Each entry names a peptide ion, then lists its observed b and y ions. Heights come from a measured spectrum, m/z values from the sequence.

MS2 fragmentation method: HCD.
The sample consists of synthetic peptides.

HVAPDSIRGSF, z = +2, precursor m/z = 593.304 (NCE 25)
- 949.474:100 y9
- 237.135:51 b2
- 878.437:38 y8
- 1048.542:18 y10
- 308.172:16 b3
- 290.166:14 y5^2
- 166.086:13 y1
- 666.357:6 y6
- 520.251:5 b5
- 439.722:3 y8^2
- 253.118:2 y2

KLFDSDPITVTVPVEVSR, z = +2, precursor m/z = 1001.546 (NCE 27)
- 706.341:100 b6
- 1296.752:82 y12
- 686.383:76 y6
- 886.499:40 y8
- 1086.615:28 y10
- 504.282:28 b4
- 985.568:18 y9
- 1316.710:14 b12
- 1116.594:13 b10
- 916.477:13 b8
- 785.452:11 y7
- 361.219:8 y3
- 591.314:7 b5
- 389.255:7 b3
- 1017.525:7 b9
- 1411.779:7 y13
- 1498.811:6 y14
- 1199.699:6 y11
- 175.119:6 y1
- 937.499:6 y17^2
- 262.151:5 y2
- 242.186:4 b2
- 648.880:4 y12^2
- 1217.641:4 b11
- 490.262:4 y4
- 880.957:2 y16^2
- 803.393:2 b7
- 609.324:2 b11^2

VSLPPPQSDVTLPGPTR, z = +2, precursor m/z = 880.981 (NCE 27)
- 731.388:100 y14^2
- 682.862:17 y13^2
- 1364.717:9 y13
- 527.294:5 y5
- 1267.664:5 y12
- 634.336:5 y12^2
- 1461.770:4 y14
- 787.930:3 y15^2
- 840.494:2 y8
- 1042.553:2 y10
- 741.425:1 y7
- 397.245:1 b4
- 955.521:1 y9
- 640.378:1 y6
- 187.108:1 b2
- 300.192:1 b3
- 1234.668:1 b12
- 494.297:1 b5
- 1170.611:1 y11
- 430.241:1 y4
- 175.119:1 y1
- 719.409:1 b7
- 806.441:1 b8

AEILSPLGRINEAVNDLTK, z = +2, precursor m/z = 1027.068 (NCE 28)
- 927.028:100 y17^2
- 248.160:79 y2
- 314.171:63 b3
- 361.245:58 y3
- 590.314:53 y5
- 770.428:49 y14^2
- 147.113:23 y1
- 954.015:23 b18^2
- 760.420:23 y7
- 1463.822:22 b14
- 1539.849:21 y14
- 1364.753:19 b13
- 846.949:19 b16^2
- 1293.716:18 b12
- 813.944:17 y15^2
- 201.087:17 b2
- 514.287:16 b5
- 476.271:14 y4
- 689.383:14 y6
- 889.463:13 y8

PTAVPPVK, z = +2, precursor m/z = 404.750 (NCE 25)
- 440.287:100 y4
- 711.440:71 y7
- 610.392:54 y6
- 199.108:27 b2
- 147.113:19 y1
- 369.213:16 b4
- 270.145:13 b3
- 539.355:12 y5
- 466.266:11 b5
- 662.387:9 b7
- 343.234:5 y3
- 563.319:4 b6
- 356.224:2 y7^2
- 246.181:1 y2